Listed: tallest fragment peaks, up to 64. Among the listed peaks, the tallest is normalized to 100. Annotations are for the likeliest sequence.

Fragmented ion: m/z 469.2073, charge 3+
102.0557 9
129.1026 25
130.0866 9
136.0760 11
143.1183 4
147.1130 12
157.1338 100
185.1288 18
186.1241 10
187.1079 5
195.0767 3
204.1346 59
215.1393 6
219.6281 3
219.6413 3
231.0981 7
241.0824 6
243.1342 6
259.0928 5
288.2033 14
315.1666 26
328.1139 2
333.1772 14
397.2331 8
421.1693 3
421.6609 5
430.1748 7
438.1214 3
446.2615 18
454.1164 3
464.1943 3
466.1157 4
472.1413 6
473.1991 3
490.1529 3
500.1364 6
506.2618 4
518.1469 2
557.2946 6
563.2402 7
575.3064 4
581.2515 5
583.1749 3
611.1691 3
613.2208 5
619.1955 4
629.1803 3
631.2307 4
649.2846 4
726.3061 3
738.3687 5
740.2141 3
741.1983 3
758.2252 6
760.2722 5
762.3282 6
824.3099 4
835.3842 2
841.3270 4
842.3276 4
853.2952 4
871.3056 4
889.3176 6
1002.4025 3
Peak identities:
ion	m/z
y1 +K	147.1130
y2 +G	204.1346
y3 +E	333.1772
y4 +L	446.2615
y6 +YE[Cation:Al]	762.3282
b2 +AL	185.1288
y1-18	129.1026
y1-17	130.0866
y2-18	186.1241
y2-17	187.1079
y3-18	315.1666
y5-18	581.2515
y7-17(2+)	430.1748
y8-18(2+)	473.1991
a2	157.1338
internal LE-28	215.1393
internal EE-28	231.0981
internal EE-18	241.0824
internal LE	243.1342
internal EE	259.0928
internal SNYE[Cation:Al]	518.1469
E immonium	102.0557
Y immonium	136.0760
Plausible peptides:
1. ALEESNYELEGK, carrying an aluminium ion in place of three protons (+23.958 Da) at an undetermined site 0.90
Taxon: Homo sapiens; Neutral mass: 1404.600 Da

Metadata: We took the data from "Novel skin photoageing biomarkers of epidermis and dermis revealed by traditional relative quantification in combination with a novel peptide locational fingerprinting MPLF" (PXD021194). Origin (species): Homo sapiens. Sample details: material: skin epidermis. Digested with trypsin. Tandem mass spectra were obtained on Q Exactive by means of HCD fragmentation.